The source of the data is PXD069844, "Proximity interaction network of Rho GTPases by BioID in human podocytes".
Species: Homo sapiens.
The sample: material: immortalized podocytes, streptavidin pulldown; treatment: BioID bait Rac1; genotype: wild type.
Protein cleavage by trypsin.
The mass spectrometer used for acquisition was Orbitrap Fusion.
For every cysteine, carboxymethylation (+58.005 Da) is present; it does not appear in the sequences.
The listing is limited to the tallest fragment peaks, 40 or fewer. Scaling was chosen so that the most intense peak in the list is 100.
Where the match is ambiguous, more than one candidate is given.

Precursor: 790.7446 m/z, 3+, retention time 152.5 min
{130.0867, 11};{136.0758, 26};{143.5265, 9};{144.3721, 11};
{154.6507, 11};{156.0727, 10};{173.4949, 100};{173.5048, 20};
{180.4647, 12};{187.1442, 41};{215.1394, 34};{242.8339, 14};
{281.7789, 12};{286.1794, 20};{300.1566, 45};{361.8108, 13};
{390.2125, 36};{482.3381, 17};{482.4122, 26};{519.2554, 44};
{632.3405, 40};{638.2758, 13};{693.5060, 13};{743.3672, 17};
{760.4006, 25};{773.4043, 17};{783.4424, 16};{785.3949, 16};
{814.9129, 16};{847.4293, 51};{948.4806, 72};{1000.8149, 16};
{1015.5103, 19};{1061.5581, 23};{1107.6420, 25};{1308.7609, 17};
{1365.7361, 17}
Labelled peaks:
imm. Y	136.0758
internal-LT-CO	187.1442
internal-LT	215.1394
b3+	300.1566
y3+	390.2125
y4+	519.2554
y5+	632.3405
y6-NH3+	743.3672
y6+	760.4006
y7+	847.4293
y8+	948.4806
b9-H2O+	1015.5103
y9+	1061.5581
Possible identities: {"IDALQLEYSYLLTSQLESQR": "90%"}
Modified residues: none
Formula: C105H168N26O36
Theoretical neutral mass: 2369.2115 Da
Explained intensity: 51%
From protein: BRCA1-associated protein (BRAP, Q7Z569)
Position in protein: 401-420
Taxon: Homo sapiens
Order not shown by the fragments: I1-A3, L4-L11, S18-R20